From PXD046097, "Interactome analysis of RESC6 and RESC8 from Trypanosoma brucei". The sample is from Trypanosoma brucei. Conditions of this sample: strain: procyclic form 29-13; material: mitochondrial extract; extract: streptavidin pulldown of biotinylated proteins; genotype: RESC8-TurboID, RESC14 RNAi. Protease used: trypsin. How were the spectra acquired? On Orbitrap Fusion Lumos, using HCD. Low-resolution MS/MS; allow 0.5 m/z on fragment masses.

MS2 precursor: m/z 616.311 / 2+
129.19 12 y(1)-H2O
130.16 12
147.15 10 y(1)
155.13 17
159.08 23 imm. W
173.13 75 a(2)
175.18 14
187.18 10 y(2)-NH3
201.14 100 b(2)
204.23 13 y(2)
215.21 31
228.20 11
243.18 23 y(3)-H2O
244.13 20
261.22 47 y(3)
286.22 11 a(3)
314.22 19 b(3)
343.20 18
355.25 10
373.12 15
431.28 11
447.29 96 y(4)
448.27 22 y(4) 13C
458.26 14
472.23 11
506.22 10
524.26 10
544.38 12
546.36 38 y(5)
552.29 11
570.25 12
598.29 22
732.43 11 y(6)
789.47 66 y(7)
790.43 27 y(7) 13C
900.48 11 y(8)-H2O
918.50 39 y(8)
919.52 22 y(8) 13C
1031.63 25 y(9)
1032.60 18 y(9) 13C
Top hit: AELEGWVWGGK
Estimated confidence: 0.99
PTMs: none
Share of listed intensity explained: 73%
Cleavages seen: 9 of 10
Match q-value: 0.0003
Observed mass: 1230.607 Da